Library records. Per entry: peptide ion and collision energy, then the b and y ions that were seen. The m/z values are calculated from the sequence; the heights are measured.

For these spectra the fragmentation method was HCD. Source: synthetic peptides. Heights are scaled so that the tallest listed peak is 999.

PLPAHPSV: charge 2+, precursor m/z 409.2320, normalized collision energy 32
118.09 → 160 y1;
205.12 → 110 y2;
211.14 → 410 b2;
302.17 → 669 y3;
304.16 → 90 y6^2;
379.23 → 50 b4;
439.23 → 250 y4;
510.27 → 60 y5;
516.29 → 100 b5;
607.32 → 999 y6;
720.40 → 130 y7

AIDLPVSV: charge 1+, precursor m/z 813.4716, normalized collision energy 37
118.09 → 10 y1;
185.13 → 400 b2;
205.12 → 170 y2;
300.16 → 999 b3;
304.19 → 50 y3;
401.24 → 230 y4;
413.24 → 20 b4;
510.29 → 20 b5

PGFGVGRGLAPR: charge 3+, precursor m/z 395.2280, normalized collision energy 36
155.08 → 210 b2;
172.11 → 30 y3^2;
175.12 → 240 y1;
272.17 → 120 y2;
302.15 → 10 b3;
335.21 → 10 y6^2;
343.21 → 90 y3;
359.17 → 10 b4;
363.72 → 40 y7^2;
413.26 → 40 y8^2;
441.77 → 270 y9^2;
456.29 → 50 y4;
513.31 → 310 y5;
515.30 → 250 y10^2;
543.81 → 999 y11^2;
726.44 → 30 y7;
912.51 → 20 b10

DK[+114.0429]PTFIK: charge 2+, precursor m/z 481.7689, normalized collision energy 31
147.11 → 929 y1;
260.20 → 220 y2;
358.17 → 100 b2;
407.27 → 90 y3;
455.22 → 30 b3;
508.31 → 60 y4;
556.27 → 130 b4;
605.37 → 999 y5;
703.34 → 759 b5;
816.43 → 410 b6

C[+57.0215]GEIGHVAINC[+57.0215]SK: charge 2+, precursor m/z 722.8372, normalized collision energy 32
147.11 → 130 y1;
218.06 → 300 b2;
234.14 → 210 y2;
347.10 → 999 b3;
394.18 → 240 y3;
412.69 → 60 b8^2;
460.19 → 60 b4;
464.74 → 100 y8^2;
469.23 → 20 b9^2;
493.25 → 100 y9^2;
508.22 → 400 y4;
517.21 → 50 b5;
526.25 → 20 b10^2;
549.79 → 80 y10^2;
614.31 → 40 y11^2;
621.30 → 240 y5;
642.82 → 110 y12^2;
654.27 → 290 b6;
692.34 → 679 y6;
753.33 → 250 b7;
791.41 → 430 y7;
824.37 → 250 b8;
928.47 → 240 y8;
937.46 → 160 b9;
985.49 → 609 y9;
1051.50 → 120 b10;
1098.57 → 180 y10;
1211.53 → 30 b11;
1227.61 → 30 y11;
1284.64 → 20 y12;
1298.56 → 30 b12

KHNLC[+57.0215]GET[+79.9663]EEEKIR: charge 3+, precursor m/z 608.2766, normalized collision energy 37
175.12 → 669 y1;
208.65 → 50 y3^2;
266.16 → 270 b2;
288.20 → 360 y2;
380.20 → 140 b3;
416.30 → 500 y3;
493.29 → 130 b4;
545.34 → 769 y4;
653.32 → 100 b5;
674.38 → 999 y5;
710.34 → 90 b6;
803.43 → 460 y6;
839.38 → 130 b7

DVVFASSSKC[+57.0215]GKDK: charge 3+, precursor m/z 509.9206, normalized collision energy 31
147.11 → 90 y1;
215.10 → 430 b2;
262.14 → 50 y2;
314.17 → 80 b3;
447.26 → 20 y4;
455.23 → 20 y8^2;
461.24 → 20 b4;
498.74 → 190 y9^2;
534.26 → 440 y10^2;
607.29 → 40 y5;
607.80 → 859 y11^2;
657.33 → 999 y12^2;
822.41 → 40 y7;
909.45 → 40 y8;
996.48 → 80 y9;
1067.52 → 80 y10

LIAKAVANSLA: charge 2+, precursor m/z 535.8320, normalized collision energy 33
203.14 → 679 y2;
227.18 → 999 b2;
290.17 → 80 y3;
298.21 → 140 b3;
334.23 → 20 b7^2;
391.25 → 240 b8^2;
404.21 → 10 y4;
434.77 → 420 b9^2;
475.25 → 30 y5;
491.31 → 220 b10^2;
497.34 → 270 b5;
574.32 → 20 y6;
596.41 → 360 b6;
645.36 → 20 y7;
667.45 → 350 b7;
773.45 → 40 y8;
781.49 → 420 b8;
844.49 → 310 y9;
868.53 → 989 b9;
957.57 → 40 y10